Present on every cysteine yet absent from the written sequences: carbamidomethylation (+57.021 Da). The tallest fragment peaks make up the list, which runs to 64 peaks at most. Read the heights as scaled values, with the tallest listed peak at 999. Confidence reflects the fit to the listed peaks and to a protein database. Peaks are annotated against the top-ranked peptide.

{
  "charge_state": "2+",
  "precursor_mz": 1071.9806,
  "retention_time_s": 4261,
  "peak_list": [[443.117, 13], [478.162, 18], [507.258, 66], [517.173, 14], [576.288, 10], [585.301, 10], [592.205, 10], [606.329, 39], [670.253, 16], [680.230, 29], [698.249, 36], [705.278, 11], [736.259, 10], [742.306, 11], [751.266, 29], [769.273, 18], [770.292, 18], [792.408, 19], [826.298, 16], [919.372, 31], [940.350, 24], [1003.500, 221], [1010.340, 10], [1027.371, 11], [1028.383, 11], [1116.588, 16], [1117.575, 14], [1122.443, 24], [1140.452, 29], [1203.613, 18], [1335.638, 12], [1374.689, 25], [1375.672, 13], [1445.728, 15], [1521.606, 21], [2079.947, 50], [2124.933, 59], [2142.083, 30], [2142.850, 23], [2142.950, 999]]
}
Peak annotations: 478.162 (b(5)), 507.258 (y(4)), 517.173 (b(6)-18), 606.329 (y(5)), 670.253 (a(7)), 680.230 (b(7)-18), 698.249 (b(7)), 751.266 (b(8)-18), 769.273 (b(8)), 792.408 (y(6)), 826.298 (b(9)), 940.350 (b(10)), 1003.500 (y(8)), 1010.340 (b(11)-17), 1027.371 (b(11)), 1028.383 (b(11) iso1), 1116.588 (y(9)), 1122.443 (b(12)-18), 1140.452 (b(12)), 1203.613 (y(10)), 1374.689 (y(12)), 1445.728 (y(13)), 2142.950 (precursor)
Interpretation: ASGM[Oxidation]DGYAGNSLPNWVCLSK
Confidence in the match: firm, 99%
Modified residues: oxidation on M4
Calculated monoisotopic mass: 2141.9510 Da
Precursor error: -2.0 ppm
Bond coverage: 10 of 19
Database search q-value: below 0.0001
Measured neutral mass: 2141.947 Da
Residues the ladder does not order: A1-D5, G6-Y7, P13-N14, C17-K20

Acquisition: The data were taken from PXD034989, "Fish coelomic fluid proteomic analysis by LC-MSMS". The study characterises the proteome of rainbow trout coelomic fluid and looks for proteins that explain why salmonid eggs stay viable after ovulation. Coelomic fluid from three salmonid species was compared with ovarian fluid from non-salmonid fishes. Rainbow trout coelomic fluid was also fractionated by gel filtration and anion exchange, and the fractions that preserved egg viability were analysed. Proteins were proteolysed with trypsin. Tandem mass spectra were obtained on timsTOF Pro.